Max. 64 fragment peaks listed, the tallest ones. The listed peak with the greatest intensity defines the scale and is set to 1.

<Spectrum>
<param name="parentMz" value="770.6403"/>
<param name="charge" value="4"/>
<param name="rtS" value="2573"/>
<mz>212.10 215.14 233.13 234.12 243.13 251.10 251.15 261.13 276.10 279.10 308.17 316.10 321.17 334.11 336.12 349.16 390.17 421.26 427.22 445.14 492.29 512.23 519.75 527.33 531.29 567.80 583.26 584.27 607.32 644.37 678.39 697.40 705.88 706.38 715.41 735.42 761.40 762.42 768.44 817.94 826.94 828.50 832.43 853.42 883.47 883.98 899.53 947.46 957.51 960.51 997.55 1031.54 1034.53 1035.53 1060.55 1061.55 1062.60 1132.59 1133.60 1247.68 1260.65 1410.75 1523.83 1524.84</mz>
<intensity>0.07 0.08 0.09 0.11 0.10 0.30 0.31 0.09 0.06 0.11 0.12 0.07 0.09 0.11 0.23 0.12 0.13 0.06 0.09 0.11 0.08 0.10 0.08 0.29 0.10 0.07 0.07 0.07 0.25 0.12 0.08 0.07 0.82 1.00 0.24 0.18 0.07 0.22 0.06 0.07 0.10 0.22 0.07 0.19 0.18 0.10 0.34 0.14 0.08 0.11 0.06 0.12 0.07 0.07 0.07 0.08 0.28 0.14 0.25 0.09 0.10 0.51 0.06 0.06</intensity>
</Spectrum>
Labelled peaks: 531.29 [y4] | 644.37 [y5] | 715.41 [y6] | 828.50 [y7] | 899.53 [y8] | 1062.60 [y9] | 1410.75 [y13] | 705.88 [y13(2+)] | 1523.83 [y14] | 762.42 [y14(2+)] | 826.94 [y15(2+)] | 251.15 [b2] | 308.17 [b3] | 421.26 [b4] | 492.29 [b5] | 607.32 [b6] | 706.38 [b7] | 853.42 [b8] | 427.22 [b8(2+)] | 519.75 [b10(2+)] | 584.27 [b11(2+)] | 697.40 [y6-18] | 817.94 [y15-18(2+)] | 678.39 [a7] | 212.10 [int. PGG] | 215.14 [int. IE-28] | 233.13 [int. M(ox)I-28] | 243.13 [int. IE] | 261.13 [int. M(ox)I] | 276.10 [int. M(ox)Q] | 316.10 [int. GEM(ox)-18] | 334.11 [int. GEM(ox)] | 349.16 [int. PGGH] | 390.17 [int. EM(ox)I] | 512.23 [int. PGGHY] | 583.26 [int. PGGHYA] | 1524.84 [y14 M+1]
Proposed peptide: IHGLADVM(ox)QGEM(ox)IELPGGHYALALNLER
Estimated probability: 0.99
PTMs: oxidation on M8 and oxidation on M12
Chemical formula: C134H215N37O42S2
Calculated monoisotopic mass: 3078.5267 Da
Mass error: +1.8 ppm
Cleavages seen: 18 of 27
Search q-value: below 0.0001
Organism: Aliivibrio salmonicida
Likely co-fragmented peptide: GITNLHVPSDVIIDASM(ox)PAALR (3+, m/z 769.41): 527.33 [y5] | 735.42 [b7] | 761.40 [y7] | 832.43 [y8] | 947.46 [y9] | 1034.53 [b10] | 1060.55 [y10] | 1133.60 [b11]

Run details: The sample analysed here came from Aliivibrio salmonicida LFI1238. Conditions of this sample: strain: LFI1238; medium: minimal medium with 1% beta-chitin as sole carbon source; time: mid-exponential phase. The peptides come from proteins digested with trypsin. Fragmentation by HCD; spectra measured on Q Exactive.